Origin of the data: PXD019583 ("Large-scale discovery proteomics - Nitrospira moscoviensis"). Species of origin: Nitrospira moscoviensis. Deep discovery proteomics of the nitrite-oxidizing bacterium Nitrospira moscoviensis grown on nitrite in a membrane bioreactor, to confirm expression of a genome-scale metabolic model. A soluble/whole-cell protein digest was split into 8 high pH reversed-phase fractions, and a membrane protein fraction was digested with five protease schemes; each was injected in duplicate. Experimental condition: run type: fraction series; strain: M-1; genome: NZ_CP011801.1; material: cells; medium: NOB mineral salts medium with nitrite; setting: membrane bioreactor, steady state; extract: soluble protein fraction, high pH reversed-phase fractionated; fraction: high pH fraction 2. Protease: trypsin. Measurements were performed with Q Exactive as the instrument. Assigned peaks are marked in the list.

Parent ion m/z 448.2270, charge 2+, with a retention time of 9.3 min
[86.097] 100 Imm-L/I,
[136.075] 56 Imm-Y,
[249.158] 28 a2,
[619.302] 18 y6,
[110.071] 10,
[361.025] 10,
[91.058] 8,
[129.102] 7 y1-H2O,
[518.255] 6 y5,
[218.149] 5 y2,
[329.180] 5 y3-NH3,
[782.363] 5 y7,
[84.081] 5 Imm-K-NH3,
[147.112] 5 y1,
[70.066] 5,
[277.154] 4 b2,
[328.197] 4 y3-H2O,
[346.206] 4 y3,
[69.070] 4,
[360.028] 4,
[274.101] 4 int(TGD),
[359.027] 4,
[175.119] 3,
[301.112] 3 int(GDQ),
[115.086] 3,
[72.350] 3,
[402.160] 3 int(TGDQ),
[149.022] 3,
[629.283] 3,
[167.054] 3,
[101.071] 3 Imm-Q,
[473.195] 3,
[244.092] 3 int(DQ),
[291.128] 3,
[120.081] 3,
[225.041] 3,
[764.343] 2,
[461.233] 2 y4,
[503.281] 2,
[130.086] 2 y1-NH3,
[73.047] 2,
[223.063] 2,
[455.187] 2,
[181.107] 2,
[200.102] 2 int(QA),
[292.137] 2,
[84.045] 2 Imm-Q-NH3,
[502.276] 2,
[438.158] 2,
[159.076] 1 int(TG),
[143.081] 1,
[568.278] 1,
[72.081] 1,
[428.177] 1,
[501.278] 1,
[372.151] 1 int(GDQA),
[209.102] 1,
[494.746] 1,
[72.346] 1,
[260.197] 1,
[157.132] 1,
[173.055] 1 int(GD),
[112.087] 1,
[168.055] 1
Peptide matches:
1. IYTGDQAK, almost certain
Modifications: none; Monoisotopic mass: 894.4447 Da; Cleavages seen: 7 of 7; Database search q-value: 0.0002; Protein match: Putative Signal peptide peptidase SppA (NITMOv2_3323, A0A0K2GFI8); Organism: Nitrospira moscoviensis; Observed mass: 894.439 Da